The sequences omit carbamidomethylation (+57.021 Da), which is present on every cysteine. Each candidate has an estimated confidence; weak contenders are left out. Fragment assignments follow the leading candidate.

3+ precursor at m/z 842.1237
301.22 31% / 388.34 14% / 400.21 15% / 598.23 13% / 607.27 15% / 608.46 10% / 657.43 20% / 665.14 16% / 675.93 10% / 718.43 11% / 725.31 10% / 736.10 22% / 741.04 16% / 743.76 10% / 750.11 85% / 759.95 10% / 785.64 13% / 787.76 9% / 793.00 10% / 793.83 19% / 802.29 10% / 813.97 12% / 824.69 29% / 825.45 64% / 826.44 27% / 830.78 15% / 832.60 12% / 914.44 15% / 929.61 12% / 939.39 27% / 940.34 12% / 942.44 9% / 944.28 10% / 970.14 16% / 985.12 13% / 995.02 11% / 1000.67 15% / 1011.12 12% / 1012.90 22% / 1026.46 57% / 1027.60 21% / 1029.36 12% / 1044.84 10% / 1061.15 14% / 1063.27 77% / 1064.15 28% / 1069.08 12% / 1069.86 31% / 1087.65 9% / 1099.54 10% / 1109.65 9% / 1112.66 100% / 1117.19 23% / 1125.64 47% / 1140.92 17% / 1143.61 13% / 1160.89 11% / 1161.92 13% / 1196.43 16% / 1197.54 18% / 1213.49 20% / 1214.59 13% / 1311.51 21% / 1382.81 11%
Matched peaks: y4+ 388.34, y8+ 825.45, y9+ +N 939.39, y10+ +S 1026.46, y13+ +N[+0.9840]GL 1311.51, y14+ +A 1382.81, y19++ 970.14, y21++ +SV 1063.27, y22++ +V 1112.66, b2+ +YH 301.22, b3+ +V 400.21, b8+ 942.44, b11+ +AEA 1213.49, b11++ 607.27, b12++ +N[+0.9840] 665.14, b14++ +GL 750.11, b19++ 1012.90, b20++ +I 1069.08, b21++ +I 1125.64, b22++ +A 1160.89, a8+ 914.44, y12+ or b11-NH3+ 1196.43, y8+ isotope 826.44, y9+ isotope 940.34, y10+ isotope 1027.60, b11+ isotope 1214.59
Proposed peptide: YHVSVDKIAEAN[+0.9840]GLSNPNLIIAGK [probable]
Mods: deamidation on N12 | Elemental formula: C112H182N30O36 | Precursor mass error: +6.3 ppm | Share of listed intensity explained: 59% | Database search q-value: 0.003 | Protein match: Extracellular protein,gamma-D-glutamate-meso-diaminopimelate muropeptidase (lp_3421, F9UUA0) | Position in protein: 61-84 | Organism: Lactiplantibacillus plantarum

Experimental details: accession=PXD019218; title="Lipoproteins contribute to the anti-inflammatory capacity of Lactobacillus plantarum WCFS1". organism=Lactiplantibacillus plantarum WCFS1. Culture supernatant proteins TCA-precipitated, SDS-PAGE, five gel slices per sample, in-gel trypsin digestion, C18 cleanup, nanoLC (EASY-nLC) on LTQ Orbitrap XL, label-free quantitation. Experimental condition: strain: WCFS1; material: culture supernatant proteins; medium: chemically defined medium; extract: TCA precipitation, SDS-PAGE gel slices; genotype: lgt deletion mutant; fraction: gel slice 5. The protease here was trypsin. Fragment ions were generated by CID. MS2 resolution: low (0.5 m/z tolerance).